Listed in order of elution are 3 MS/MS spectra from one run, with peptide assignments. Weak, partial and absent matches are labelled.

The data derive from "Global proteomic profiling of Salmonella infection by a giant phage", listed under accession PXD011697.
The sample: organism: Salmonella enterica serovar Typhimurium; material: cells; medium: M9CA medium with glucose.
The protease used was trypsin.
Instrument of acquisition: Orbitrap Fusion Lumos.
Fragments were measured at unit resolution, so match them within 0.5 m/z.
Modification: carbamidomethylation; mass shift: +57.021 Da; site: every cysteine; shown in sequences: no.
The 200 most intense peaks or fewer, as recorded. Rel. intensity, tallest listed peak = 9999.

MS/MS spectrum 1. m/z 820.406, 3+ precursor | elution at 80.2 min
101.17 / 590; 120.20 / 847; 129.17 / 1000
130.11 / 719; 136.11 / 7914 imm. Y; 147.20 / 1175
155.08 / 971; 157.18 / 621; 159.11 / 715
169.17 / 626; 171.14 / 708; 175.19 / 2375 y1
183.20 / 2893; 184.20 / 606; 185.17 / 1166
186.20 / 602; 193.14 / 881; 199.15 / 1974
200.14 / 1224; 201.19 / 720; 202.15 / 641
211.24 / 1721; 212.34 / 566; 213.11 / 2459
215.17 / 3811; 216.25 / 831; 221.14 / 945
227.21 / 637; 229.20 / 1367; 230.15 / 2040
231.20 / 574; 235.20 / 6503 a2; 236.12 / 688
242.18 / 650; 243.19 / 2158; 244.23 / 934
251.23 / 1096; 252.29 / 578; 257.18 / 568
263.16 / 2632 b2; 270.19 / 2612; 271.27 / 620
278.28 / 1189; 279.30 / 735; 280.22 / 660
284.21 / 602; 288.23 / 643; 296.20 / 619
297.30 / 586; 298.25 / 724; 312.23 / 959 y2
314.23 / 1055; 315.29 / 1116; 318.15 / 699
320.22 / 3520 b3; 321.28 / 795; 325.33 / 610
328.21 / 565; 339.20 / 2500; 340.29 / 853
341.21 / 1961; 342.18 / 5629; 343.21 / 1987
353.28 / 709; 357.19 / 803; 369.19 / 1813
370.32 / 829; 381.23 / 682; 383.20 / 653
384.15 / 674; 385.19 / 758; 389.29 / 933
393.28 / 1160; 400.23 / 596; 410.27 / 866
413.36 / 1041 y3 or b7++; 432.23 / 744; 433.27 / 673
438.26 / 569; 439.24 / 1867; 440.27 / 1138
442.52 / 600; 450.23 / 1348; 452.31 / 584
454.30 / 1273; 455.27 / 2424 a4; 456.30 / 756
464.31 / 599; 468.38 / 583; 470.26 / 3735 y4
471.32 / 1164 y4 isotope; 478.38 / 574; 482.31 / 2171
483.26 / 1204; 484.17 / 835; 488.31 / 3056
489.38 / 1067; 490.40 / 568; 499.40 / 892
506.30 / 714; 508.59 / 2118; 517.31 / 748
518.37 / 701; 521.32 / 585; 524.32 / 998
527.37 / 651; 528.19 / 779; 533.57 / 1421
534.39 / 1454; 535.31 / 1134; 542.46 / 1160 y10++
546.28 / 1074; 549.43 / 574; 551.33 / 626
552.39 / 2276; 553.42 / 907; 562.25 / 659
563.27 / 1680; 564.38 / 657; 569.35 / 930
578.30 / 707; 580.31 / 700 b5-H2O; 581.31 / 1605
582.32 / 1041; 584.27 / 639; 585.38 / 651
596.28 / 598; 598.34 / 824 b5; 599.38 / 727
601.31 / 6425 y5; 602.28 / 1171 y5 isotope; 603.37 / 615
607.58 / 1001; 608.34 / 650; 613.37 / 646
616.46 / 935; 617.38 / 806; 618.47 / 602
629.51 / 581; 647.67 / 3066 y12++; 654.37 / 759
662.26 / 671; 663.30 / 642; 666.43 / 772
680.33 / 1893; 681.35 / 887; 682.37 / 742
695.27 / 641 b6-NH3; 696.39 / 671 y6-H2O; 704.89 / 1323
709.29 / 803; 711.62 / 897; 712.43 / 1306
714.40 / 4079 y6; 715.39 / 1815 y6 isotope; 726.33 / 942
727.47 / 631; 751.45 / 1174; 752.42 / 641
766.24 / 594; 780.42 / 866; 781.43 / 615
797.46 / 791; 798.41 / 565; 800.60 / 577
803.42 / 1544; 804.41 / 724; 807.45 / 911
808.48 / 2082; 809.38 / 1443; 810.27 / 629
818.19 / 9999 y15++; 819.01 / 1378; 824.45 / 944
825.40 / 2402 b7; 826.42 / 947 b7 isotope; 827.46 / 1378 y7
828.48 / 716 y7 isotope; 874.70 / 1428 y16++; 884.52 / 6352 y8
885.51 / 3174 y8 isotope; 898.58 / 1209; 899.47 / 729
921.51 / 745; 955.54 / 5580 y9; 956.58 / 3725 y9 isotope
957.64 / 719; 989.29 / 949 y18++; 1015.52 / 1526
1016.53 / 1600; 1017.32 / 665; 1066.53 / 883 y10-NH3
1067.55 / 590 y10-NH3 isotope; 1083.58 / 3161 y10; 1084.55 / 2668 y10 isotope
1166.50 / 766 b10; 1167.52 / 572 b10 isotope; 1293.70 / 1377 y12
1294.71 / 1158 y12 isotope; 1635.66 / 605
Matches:
1) VYGYN(+0.98)NIPDEPIQAGLIMGTHR, probability 50%
2) VYGYNN(+0.98)IPDEPIQAGLIMGTHR, probability 40%
3) VYGYNNIPDEPIQ(+0.98)AGLIMGTHR, probability 5%

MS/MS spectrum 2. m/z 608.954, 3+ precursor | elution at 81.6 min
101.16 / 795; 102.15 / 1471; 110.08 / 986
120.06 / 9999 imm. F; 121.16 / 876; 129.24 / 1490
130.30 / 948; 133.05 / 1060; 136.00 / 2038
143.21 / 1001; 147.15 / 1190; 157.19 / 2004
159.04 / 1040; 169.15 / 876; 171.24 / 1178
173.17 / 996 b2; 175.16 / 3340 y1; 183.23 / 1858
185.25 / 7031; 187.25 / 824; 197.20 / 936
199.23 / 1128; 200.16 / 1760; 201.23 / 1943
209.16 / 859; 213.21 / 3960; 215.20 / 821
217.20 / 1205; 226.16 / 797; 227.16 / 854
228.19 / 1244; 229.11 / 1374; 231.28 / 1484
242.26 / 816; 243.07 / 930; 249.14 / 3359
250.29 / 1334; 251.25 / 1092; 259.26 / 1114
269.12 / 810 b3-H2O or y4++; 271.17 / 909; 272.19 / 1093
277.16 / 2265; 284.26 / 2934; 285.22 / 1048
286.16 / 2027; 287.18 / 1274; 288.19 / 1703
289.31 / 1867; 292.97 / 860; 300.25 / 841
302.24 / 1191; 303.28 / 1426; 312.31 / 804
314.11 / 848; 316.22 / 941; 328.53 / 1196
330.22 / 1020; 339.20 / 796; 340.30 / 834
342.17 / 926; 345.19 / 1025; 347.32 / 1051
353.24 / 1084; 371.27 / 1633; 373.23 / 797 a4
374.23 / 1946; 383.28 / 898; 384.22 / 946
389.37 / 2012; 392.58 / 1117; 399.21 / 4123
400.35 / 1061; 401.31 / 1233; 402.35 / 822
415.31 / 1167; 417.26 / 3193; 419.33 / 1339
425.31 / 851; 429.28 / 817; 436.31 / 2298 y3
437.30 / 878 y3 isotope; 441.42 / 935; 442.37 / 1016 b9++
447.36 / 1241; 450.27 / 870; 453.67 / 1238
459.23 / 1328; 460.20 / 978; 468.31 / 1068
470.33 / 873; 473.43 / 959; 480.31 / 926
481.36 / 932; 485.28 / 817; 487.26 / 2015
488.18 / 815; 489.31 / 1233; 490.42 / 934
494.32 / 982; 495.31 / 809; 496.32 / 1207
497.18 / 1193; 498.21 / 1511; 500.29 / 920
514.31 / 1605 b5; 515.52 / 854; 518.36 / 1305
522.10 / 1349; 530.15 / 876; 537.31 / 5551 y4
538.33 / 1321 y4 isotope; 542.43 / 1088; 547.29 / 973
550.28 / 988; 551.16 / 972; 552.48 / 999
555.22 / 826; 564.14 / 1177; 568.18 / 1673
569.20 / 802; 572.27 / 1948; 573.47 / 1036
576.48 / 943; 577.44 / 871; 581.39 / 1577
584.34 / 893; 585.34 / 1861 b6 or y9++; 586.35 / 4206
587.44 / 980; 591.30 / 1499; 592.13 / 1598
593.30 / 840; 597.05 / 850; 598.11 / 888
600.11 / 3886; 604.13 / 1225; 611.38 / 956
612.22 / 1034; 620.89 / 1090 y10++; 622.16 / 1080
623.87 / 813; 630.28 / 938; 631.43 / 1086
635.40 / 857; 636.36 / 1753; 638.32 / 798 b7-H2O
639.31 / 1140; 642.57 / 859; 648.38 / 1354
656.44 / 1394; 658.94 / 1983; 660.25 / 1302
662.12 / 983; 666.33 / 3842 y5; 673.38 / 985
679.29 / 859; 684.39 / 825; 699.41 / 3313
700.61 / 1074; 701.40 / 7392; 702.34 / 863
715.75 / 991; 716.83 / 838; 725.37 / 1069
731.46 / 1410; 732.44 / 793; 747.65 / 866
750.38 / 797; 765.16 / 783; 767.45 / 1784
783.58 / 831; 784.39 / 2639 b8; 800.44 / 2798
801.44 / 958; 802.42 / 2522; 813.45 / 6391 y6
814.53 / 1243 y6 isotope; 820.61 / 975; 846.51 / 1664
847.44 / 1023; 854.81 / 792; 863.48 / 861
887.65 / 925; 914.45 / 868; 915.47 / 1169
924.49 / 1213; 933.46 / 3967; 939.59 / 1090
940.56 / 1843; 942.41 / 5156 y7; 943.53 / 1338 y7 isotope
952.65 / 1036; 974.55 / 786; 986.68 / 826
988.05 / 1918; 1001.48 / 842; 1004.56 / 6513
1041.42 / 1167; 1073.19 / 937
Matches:
1) N(+0.98)GNNLAAQVEFETFNR, probability 60%
2) NGNN(+0.98)LAAQVEFETFNR, probability 20%
3) NGN(+0.98)NLAAQVEFETFNR, probability 15%

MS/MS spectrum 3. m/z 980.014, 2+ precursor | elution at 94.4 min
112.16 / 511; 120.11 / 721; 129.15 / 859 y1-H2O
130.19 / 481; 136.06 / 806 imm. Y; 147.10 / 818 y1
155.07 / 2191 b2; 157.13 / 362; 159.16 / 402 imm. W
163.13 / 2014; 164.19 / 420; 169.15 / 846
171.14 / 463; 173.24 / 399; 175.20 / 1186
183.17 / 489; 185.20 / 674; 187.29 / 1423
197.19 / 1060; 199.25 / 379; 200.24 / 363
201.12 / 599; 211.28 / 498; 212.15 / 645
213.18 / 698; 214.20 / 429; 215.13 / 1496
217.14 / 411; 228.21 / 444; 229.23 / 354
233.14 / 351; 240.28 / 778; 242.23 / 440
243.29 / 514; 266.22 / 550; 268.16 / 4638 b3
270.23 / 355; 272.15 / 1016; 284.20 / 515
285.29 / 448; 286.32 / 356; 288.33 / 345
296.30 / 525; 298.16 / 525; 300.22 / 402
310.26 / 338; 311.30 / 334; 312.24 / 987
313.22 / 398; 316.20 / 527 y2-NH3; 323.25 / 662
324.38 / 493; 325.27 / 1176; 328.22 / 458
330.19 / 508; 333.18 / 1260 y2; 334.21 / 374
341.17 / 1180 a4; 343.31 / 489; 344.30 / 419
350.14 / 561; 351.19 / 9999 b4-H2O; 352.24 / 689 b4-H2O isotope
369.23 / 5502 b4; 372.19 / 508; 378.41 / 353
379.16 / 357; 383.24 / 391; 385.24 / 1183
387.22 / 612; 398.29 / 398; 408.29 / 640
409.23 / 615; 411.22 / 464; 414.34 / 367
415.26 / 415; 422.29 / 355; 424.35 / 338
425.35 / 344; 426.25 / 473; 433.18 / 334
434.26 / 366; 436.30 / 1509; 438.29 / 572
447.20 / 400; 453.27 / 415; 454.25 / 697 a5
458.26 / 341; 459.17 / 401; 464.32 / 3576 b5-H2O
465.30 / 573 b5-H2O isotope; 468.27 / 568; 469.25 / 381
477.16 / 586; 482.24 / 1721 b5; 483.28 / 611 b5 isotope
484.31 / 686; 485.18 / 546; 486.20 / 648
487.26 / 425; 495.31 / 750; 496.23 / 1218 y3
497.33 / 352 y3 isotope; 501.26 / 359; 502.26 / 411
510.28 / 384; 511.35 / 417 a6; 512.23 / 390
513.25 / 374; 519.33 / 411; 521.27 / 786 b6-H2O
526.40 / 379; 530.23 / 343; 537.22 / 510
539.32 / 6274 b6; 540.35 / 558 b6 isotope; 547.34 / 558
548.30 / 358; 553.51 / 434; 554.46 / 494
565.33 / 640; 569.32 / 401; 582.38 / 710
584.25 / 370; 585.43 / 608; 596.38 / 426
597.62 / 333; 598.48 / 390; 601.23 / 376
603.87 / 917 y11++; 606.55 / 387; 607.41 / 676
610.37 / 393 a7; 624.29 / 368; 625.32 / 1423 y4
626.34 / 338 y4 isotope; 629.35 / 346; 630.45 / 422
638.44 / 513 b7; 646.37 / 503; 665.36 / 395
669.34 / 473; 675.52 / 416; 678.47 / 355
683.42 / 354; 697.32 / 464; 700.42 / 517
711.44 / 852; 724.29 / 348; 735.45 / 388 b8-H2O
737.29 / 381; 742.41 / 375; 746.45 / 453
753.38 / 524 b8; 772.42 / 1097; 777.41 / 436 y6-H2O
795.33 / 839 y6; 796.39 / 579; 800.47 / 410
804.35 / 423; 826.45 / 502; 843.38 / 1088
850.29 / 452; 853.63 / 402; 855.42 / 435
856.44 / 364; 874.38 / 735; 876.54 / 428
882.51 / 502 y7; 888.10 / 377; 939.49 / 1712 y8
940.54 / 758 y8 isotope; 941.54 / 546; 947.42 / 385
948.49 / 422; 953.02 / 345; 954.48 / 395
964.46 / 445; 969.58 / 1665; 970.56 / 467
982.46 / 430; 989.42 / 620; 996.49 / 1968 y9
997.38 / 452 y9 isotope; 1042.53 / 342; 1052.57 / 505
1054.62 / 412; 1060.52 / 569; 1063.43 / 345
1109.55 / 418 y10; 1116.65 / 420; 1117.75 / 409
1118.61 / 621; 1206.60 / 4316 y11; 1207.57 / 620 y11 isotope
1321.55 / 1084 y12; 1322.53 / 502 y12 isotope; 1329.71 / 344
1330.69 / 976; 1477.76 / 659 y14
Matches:
1) (+26.02)-AGLTLGVDPLGGSGIEYWK, probability 90%
Modifications: an acetaldehyde adduct on the N-terminus | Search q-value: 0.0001